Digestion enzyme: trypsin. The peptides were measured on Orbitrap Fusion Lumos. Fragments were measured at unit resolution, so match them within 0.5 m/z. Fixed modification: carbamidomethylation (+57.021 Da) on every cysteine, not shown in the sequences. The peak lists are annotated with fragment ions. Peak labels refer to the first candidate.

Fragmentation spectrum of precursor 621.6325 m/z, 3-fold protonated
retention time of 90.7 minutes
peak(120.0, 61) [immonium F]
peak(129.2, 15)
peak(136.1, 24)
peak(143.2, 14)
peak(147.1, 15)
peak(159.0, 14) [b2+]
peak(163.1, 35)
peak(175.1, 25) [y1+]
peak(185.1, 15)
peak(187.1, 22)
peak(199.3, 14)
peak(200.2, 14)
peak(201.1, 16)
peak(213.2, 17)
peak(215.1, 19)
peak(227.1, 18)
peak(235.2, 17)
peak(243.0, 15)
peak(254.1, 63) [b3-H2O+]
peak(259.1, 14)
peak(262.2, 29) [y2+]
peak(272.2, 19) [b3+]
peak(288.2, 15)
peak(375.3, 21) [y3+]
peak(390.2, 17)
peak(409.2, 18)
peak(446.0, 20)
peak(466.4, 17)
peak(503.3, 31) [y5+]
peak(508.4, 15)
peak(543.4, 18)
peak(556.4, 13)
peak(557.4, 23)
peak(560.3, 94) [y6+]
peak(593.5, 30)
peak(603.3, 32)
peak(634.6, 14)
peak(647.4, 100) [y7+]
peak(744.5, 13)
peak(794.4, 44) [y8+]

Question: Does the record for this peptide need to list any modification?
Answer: Yes, the peptide carries oxidation on M6 and oxidation on M9.

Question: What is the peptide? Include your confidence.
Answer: {"GTIIEM(+15.99)FNM(+15.99)FSGGALSR": "firm"}

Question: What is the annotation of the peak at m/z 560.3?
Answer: m/z 560.3 is identified as y6+, representing the last 6 residues (GGALSR), charge 1+.

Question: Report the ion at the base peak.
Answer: m/z 647.4, ion y7+, the last 7 residues (SGGALSR), charge 1+.

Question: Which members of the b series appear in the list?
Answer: b2 and b3.